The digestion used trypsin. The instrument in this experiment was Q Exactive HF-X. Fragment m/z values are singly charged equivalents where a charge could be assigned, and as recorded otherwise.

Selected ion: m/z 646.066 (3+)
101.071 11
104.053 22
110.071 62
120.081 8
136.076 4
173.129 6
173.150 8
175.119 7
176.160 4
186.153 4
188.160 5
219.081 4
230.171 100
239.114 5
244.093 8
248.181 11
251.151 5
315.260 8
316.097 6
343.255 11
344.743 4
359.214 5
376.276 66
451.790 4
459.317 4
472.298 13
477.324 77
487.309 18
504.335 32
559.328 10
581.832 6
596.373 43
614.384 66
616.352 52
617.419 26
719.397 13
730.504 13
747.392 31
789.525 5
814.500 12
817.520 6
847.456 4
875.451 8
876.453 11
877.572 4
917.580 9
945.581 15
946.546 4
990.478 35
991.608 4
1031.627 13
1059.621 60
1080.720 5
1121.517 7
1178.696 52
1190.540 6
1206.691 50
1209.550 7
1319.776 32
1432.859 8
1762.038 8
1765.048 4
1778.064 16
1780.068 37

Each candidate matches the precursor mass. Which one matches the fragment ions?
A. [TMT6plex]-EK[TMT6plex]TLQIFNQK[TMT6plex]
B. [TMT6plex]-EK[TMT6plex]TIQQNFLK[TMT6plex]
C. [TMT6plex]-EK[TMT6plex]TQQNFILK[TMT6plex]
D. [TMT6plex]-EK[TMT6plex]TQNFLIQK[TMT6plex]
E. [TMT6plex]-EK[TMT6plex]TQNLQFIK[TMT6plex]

D, i.e. [TMT6plex]-EK[TMT6plex]TQNFLIQK[TMT6plex]. Count of matched b and y ions: 5 for A, 3 for B, 5 for C, 13 for D and 7 for E.

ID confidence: 0.99
Fragment assignments:
- 376.276: y_1
- 504.335: y_2
- 617.419: y_3
- 730.504: y_4
- 877.572: y_5
- 991.608: y_6
- 359.214: b_1
- 817.520: b_3
- 945.581: b_4
- 1059.621: b_5
- 1206.691: b_6
- 1319.776: b_7
- 1432.859: b_8
- 487.309: y_2-NH3
- 789.525: a_3
- 917.580: a_4
- 1031.627: a_5
- 1178.696: a_6
- 101.071: imm. Q
- 120.081: imm. F
- 230.171: tag ion